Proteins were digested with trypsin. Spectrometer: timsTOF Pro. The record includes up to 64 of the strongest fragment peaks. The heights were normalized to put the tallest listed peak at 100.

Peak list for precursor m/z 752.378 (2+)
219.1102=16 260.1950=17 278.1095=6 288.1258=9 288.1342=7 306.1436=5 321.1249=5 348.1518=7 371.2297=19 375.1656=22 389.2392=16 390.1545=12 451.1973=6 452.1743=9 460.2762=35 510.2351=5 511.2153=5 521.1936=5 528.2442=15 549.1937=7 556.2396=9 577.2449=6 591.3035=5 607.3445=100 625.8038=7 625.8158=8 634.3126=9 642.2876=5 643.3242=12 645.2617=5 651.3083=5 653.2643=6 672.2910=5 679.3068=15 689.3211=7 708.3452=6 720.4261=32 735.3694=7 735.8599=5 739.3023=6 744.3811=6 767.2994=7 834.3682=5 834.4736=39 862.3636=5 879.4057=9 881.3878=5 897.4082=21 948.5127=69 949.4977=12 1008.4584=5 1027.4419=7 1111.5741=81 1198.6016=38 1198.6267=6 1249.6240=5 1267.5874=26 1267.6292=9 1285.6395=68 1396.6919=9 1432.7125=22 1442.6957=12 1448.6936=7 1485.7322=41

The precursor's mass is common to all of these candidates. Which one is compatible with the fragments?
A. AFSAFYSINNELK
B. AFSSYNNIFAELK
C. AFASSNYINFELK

Candidate B: AFSSYNNIFAELK. The b and y ions that match come to 8 for A, 16 for B and 6 for C.

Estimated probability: 99%
Fragment assignments: 607.3445 -> y5; 1111.5741 -> y9; 948.5127 -> y8; 1285.6395 -> y11; 834.4736 -> y7; 1198.6016 -> y10; 460.2762 -> y4; 720.4261 -> y6; 375.1656 -> b4-H2O; 1432.7125 -> y12; 897.4082 -> b8; 371.2297 -> y3-H2O; 260.1950 -> y2; 389.2392 -> y3; 219.1102 -> b2; 528.2442 -> a5; 643.3242 -> y11²⁺; 556.2396 -> b5; 634.3126 -> y11-H2O²⁺; 1267.6292 -> y11-H2O; 452.1743 -> internal SSYN; 879.4057 -> b8-H2O; 288.1342 -> b3-H2O; 348.1518 -> internal FAE; 767.2994 -> b7-NH3; 1027.4419 -> b9-NH3; 708.3452 -> y12-NH3²⁺; 306.1436 -> b3